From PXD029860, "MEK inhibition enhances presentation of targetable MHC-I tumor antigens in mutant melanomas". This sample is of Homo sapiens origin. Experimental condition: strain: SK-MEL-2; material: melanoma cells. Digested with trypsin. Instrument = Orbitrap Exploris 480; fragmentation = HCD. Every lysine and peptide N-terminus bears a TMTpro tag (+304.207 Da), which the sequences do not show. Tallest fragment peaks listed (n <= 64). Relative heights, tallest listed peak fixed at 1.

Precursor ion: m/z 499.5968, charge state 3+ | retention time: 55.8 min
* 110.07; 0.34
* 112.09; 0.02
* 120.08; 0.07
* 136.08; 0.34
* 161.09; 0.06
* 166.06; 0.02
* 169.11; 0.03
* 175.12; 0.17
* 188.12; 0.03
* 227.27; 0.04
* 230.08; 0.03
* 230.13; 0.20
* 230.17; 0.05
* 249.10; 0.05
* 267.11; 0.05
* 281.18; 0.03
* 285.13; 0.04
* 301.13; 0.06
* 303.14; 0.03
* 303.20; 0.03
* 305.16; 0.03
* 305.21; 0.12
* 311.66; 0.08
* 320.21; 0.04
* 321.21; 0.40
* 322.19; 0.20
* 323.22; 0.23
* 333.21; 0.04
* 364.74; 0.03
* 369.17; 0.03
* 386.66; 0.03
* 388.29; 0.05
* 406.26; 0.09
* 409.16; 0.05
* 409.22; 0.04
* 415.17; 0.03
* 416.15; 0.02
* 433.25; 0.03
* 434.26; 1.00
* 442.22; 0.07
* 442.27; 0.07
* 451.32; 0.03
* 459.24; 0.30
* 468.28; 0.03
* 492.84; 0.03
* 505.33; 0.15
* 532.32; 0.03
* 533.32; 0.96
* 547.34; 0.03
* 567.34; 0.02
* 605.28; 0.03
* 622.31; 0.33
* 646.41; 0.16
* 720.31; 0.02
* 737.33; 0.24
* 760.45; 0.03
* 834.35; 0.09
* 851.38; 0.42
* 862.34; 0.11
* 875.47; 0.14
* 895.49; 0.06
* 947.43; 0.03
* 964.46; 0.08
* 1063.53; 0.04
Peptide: EVINDYHFR (high, 99%)
Modifications: only the fixed ones
Share of listed intensity explained: 77%
Bond coverage: 8 of 8
Precursor neutral mass: 1495.769 Da
Stretches of unproven order: none
Explained peaks: 434.26 (b1), 533.32 (b2), 851.38 (y6), 136.08 (Y immonium), 110.07 (H immonium), 622.31 (y4), 459.24 (y3), 737.33 (y5), 322.19 (y2), 230.13 (y3(2+)), 175.12 (y1), 646.41 (b3), 505.33 (a2), 875.47 (b5), 305.21 (whole tag), 834.35 (y6-NH3), 406.26 (a1), 311.66 (y4(2+)), 964.46 (y7), 442.22 (y3-NH3), 120.08 (F immonium), 301.13 (internal-YH), 1063.53 (y8), 285.13 (internal-HF), 605.28 (y4-NH3), 947.43 (y7-NH3), 760.45 (b4), 305.16 (y2-NH3), 369.17 (y5(2+)), 303.14 (y4-NH3(2+)), 230.08 (internal-ND), 112.09 (R-NH3 immonium), 416.15 (internal-DYH), 720.31 (y5-NH3)